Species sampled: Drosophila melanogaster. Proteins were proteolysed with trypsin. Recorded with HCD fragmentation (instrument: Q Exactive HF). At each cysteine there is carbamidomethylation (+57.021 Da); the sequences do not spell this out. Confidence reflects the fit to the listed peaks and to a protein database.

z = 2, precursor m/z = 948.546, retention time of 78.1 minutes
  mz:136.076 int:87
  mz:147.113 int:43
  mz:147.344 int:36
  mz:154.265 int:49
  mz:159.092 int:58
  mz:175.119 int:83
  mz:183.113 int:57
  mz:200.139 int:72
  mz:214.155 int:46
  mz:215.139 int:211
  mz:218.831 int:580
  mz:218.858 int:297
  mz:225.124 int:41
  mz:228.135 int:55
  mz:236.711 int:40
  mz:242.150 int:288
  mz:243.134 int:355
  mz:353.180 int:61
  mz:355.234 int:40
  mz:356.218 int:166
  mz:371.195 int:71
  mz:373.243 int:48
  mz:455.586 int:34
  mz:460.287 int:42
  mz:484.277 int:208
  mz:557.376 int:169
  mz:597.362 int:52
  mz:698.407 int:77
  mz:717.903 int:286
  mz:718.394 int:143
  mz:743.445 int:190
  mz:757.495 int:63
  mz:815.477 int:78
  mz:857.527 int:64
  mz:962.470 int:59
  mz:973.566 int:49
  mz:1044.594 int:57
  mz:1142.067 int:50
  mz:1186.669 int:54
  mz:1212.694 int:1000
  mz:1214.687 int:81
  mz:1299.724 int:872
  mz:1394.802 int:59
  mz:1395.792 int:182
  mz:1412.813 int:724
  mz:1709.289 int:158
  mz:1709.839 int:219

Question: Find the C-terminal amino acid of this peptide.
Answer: R (arginine).

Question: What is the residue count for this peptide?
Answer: Peptide length = 18 residues.

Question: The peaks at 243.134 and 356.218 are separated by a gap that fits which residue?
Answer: The spacing of 113.084 matches leucine or isoleucine (L/I), whose residue mass is 113.084.

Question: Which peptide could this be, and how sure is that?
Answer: LELQISPAASEALLSVVR (0.99)

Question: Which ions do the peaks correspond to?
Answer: y1 175.119, y4 460.287, y7 757.495, y9 973.566, y10 1044.594, y12 1212.694, y13 1299.724, y14 1412.813, b2 243.134, b3 356.218, b4 484.277, b5 597.362, y14-H2O 1394.802, y14-NH3 1395.792, b2-H2O 225.124, a2 215.139, int(LQ-CO) 214.155, int(LQ) 242.150, int(ELQ-H2O) 353.180, int(LQI) 355.234, int(ELQ) 371.195

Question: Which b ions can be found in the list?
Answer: b2, b3, b4 and b5.

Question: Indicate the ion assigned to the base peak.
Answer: The identity of the m/z 1212.694 peak is y12: the last 12 residues (PAASEALLSVVR), charge 1+.

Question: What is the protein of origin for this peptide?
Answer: MIP04818p (CG14786-RA, C3KGM3), residues 638 to 655; the same sequence is also encoded elsewhere (other genes: 1).